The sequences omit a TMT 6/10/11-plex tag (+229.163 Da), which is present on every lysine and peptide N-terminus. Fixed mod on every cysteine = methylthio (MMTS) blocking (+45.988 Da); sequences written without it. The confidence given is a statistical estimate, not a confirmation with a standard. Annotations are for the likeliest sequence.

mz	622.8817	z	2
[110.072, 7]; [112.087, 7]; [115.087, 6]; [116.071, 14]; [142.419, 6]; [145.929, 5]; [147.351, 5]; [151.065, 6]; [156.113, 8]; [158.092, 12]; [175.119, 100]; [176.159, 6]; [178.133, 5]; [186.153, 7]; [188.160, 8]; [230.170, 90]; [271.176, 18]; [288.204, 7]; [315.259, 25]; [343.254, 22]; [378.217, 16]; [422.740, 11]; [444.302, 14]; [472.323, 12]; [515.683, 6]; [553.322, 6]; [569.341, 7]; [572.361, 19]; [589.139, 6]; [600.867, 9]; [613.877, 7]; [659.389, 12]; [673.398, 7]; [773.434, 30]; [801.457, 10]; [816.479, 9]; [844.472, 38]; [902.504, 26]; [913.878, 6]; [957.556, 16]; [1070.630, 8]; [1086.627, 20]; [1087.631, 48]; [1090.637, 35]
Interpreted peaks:
Imm-R-NH3	112.087
y1-NH3	158.092
y1	175.119
cleaved tag	230.170
y2-NH3	271.176
y2	288.204
a1	315.259
b1	343.254
b2	444.302
y4	472.323
y5-NH3	569.341
b3	572.361
precursor-H2O^2	613.877
b4	659.389
y6	673.398
b5	773.434
y7	801.457
a6	816.479
b6	844.472
y8	902.504
b7	957.556
b8	1070.630
Candidate: LTQSNAILR (likely); else ITQSNAILR (unlikely)
Neutral mass: 1243.749 Da

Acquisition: Taxon: Oryctolagus cuniculus. The study tests whether microflow LC-MS/MS can replace nanoflow LC-MS/MS for deep TMT-based proteomics, applied to rabbit left ventricular myocardium from severe daunorubicin-induced cardiomyopathy. Three daunorubicin-treated and three saline control rabbits were TMT-labelled, pooled, and analysed after 1D or 2D (high-pH fractionation) separation. Conditions of this sample: strain: New Zealand White; material: left ventricular myocardium; tmt channels: daunorubicin-treated and saline control, 3 animals each. Proteins were digested with trypsin. Measured on Q Exactive (HCD).